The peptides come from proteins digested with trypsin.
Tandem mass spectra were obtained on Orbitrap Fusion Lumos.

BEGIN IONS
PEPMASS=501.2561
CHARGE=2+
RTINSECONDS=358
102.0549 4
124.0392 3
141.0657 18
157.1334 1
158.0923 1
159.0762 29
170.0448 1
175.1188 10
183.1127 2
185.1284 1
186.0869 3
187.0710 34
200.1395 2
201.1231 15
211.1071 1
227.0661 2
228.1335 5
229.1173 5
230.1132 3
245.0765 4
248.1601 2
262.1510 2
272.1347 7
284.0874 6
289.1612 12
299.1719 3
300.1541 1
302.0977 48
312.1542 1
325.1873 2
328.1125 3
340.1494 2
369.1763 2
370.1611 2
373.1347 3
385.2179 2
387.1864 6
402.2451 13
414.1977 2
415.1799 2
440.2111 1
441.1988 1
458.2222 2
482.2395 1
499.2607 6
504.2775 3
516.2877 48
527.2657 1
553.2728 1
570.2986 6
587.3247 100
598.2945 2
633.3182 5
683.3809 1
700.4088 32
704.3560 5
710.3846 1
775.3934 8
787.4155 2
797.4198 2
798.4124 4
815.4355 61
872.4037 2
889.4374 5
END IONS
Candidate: GEDLANINR (0.99)
Calculated mass: 1000.4938 Da
Intensity explained: 85%
Bond coverage: 7 of 8
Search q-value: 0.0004
Order not fixed by the main ion series: G1-E2
Ion assignments: 587.3247 is y5+ | 815.4355 is y7+ | 302.0977 is b3+ | 516.2877 is y4+ | 187.0710 is b2+ | 700.4088 is y6+ | 159.0762 is a2+ | 201.1231 is int. DL-CO | 402.2451 is y3+ | 289.1612 is y2+ | 175.1188 is y1+ | 272.1347 is y2-NH3+ | 570.2986 is y5-NH3+ | 284.0874 is b3-H2O+ | 387.1864 is a4+ | 499.2607 is y4-NH3+ | 229.1173 is int. DL | 228.1335 is int. NI | 798.4124 is y7-NH3+ | 245.0765 is int. ED | 102.0549 is Imm-E | 299.1719 is int. LAN | 186.0869 is int. AN | 227.0661 is int. ED-H2O | 385.2179 is y3-NH3+ | 200.1395 is int. NI-CO | 415.1799 is b4+ | 414.1977 is int. DLAN | 797.4198 is y7-H2O+ | 158.0923 is y1-NH3+ | 683.3809 is y6-NH3+ | 300.1541 is int. DLA | 157.1334 is int. LA-CO | 185.1284 is int. LA